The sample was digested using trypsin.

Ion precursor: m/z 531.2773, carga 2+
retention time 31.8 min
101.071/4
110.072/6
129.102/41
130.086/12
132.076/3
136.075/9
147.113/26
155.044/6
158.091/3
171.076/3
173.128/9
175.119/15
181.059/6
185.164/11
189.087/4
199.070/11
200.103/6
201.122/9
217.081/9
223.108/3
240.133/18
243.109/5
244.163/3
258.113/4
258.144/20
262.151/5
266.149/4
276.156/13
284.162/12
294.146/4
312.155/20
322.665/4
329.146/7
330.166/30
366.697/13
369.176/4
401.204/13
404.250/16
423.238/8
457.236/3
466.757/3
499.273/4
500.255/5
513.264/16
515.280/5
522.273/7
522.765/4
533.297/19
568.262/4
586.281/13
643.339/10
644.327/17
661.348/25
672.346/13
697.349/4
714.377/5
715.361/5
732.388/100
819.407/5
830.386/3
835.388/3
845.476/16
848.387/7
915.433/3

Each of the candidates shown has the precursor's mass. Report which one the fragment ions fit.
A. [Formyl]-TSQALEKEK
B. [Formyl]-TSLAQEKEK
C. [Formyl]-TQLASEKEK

B, namely [Formyl]-TSLAQEKEK. The b and y ion matches total 9 for A, 14 for B and 7 for C.

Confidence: 90%
Ions assigned:
imm. Q: 101.071
y1-H2O: 129.102
y1-NH3: 130.086
y1: 147.113
internal SL-CO: 173.128
a2: 189.087
b2-H2O: 199.070
internal AQ: 200.103
internal SL: 201.122
b2: 217.081
y2-H2O: 258.144
y2: 276.156
b3-H2O: 312.155
y5-NH3++: 322.665
internal AQE: 329.146
b3: 330.166
y6++: 366.697
b4: 401.204
y3: 404.250
y7++: 423.238
y8++: 466.757
y4-H2O: 515.280
precursor-H2O++: 522.273
precursor-NH3++: 522.765
y4: 533.297
y5-H2O: 643.339
y5-NH3: 644.327
y5: 661.348
y6-H2O: 714.377
y6-NH3: 715.361
y6: 732.388
y7: 845.476
b8: 915.433